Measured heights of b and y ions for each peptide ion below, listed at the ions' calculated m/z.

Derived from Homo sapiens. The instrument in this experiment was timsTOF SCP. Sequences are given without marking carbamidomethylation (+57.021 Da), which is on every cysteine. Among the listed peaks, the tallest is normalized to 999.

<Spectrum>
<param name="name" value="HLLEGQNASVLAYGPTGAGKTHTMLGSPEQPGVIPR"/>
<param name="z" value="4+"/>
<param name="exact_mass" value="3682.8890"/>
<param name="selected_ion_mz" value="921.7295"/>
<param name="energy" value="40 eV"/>
<mz>319.703 339.682 364.234 385.256 396.704 448.253 475.738 493.277 496.780 525.272 540.296 568.807 617.333 638.398 678.357 727.375 766.457 792.400 863.437 924.493 950.469 992.552 1049.537 1233.659 1346.679</mz>
<ab>859 677 419 301 505 634 462 902 677 698 881 601 687 548 623 215 376 601 537 999 870 408 333 258 408</ab>
<ann>"y6++" "b6++" "b3" "y3" "b7++" "y8++" "b9++" "b4" "y9++" "b10++" "y10++" "y11++" "b12++" "y6" "b6" "b14++" "y7" "b7" "b8" "y17++" "b9" "y9" "b10" "b12" "b27++"</ann>
</Spectrum>

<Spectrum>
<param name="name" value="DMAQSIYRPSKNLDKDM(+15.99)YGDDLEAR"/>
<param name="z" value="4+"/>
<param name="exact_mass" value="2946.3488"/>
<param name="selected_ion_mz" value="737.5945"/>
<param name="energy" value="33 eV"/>
<mz>246.156 318.112 488.283 531.755 533.202 543.232 718.337 775.358 874.443 938.421 1085.457</mz>
<ab>500 407 407 222 407 231 537 435 999 361 462</ab>
<ann>"y2" "b3" "y4" "b9++" "b5" "y9++" "y6" "y7" "b15++" "y8" "y9"</ann>
</Spectrum>

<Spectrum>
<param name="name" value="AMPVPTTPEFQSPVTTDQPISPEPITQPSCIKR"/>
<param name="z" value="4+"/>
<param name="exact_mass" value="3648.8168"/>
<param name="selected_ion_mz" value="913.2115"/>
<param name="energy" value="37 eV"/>
<mz>300.138 399.206 600.332 698.354 713.380 756.896 760.413 1199.656</mz>
<ab>826 481 826 296 999 740 308 173</ab>
<ann>"b3" "b4" "y10++" "b7" "y12++" "y13++" "y6" "y10"</ann>
</Spectrum>

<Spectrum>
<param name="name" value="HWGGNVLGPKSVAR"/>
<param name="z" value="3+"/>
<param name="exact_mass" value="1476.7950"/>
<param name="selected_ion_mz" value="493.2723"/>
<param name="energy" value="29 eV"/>
<mz>326.154 345.224 414.259 432.257 552.231 651.300 714.426 827.510</mz>
<ab>635 881 564 999 259 423 552 106</ab>
<ann>"b6++" "y3" "y8++" "y4" "b5" "b6" "y7" "y8"</ann>
</Spectrum>

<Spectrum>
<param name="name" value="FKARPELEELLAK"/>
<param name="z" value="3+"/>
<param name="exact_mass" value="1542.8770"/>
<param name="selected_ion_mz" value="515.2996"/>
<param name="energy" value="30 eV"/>
<mz>218.150 331.234 365.206 408.247 444.318 486.269 503.309 550.790 573.361 599.346 600.362 607.332 634.864 663.874 698.912 699.393 702.403 729.404 842.488 1100.573 1213.658</mz>
<ab>669 89 526 972 776 999 205 571 259 624 348 419 660 339 749 571 357 945 544 285 419</ab>
<ann>"y2" "y3" "b6++" "y7++" "y4" "b8++" "b4" "b9++" "y5" "y10++" "b5" "b10++" "y11++" "b11++" "y12++" "b12++" "y6" "b6" "b7" "b9" "b10"</ann>
</Spectrum>

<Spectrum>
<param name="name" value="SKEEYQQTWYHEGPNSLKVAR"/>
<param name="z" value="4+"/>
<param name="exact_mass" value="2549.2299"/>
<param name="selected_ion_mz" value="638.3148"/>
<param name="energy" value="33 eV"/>
<mz>216.134 237.163 246.156 293.705 337.221 345.177 345.224 442.769 447.204 471.280 473.319 474.219 497.727 535.801 586.404 590.767 604.331 637.283 672.299 673.436 685.862 740.828 765.341 778.902 787.478 829.426 833.860 884.531 893.455 941.553 957.484 982.924 1070.595 1370.718</mz>
<ab>330 322 227 211 310 474 736 310 263 259 660 96 295 999 40 334 454 275 247 151 290 215 271 243 40 334 131 36 521 314 151 227 171 96</ab>
<ann>"b2" "y4++" "y2" "y5++" "y6++" "b3" "y3" "y8++" "b7++" "y9++" "y4" "b4" "b8++" "y10++" "y5" "b9++" "y11++" "b5" "b10++" "y6" "y12++" "b11++" "b6" "y13++" "y7" "y14++" "b13++" "y8" "y15++" "y9" "y16++" "b16++" "y10" "y12"</ann>
</Spectrum>

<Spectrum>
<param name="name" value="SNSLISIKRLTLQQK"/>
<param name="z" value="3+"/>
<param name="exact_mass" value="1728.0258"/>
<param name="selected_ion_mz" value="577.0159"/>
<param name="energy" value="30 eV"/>
<mz>275.171 289.114 402.198 403.230 422.250 500.301 507.825 516.314 564.367 607.883 617.362 664.425 720.967 730.446 764.483 821.504 843.493 886.547 1014.642 1327.842</mz>
<ab>215 297 459 145 268 275 148 208 208 646 88 999 335 236 572 346 187 95 74 155</ab>
<ann>"y2" "b3" "b4" "y3" "b8++" "b9++" "y8++" "y4" "y9++" "y10++" "y5" "y11++" "y12++" "y6" "y13++" "y14++" "b8" "y7" "y8" "y11"</ann>
</Spectrum>

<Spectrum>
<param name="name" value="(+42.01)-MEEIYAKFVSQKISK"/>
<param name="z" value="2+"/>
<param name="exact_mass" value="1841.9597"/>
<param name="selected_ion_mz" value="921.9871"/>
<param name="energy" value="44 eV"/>
<mz>234.145 303.101 347.229 432.144 545.228 603.382 690.414 708.291 779.328 789.483 907.423 936.551 1064.646 1135.683 1153.560 1496.745</mz>
<ab>818 651 999 741 696 863 136 939 333 439 651 363 379 545 363 318</ab>
<ann>"y2" "b2" "y3" "b3" "b4" "y5" "y6" "b5" "b6" "y7" "b7" "y8" "y9" "y10" "b9" "b12"</ann>
</Spectrum>

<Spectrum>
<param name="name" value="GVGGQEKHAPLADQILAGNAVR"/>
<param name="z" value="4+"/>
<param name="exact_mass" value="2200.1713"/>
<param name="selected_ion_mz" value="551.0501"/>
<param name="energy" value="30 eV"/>
<mz>230.137 274.187 397.201 399.199 432.720 459.267 481.246 516.289 528.241 537.788 573.307 587.326 630.820 694.849 700.410 813.494 864.432</mz>
<ab>269 114 118 229 409 229 369 999 92 221 254 284 74 406 417 159 225</ab>
<ann>"y4++" "y2" "b8++" "b5" "b9++" "y4" "b10++" "y5" "b6" "b11++" "b12++" "y6" "b13++" "b14++" "y7" "y8" "b9"</ann>
</Spectrum>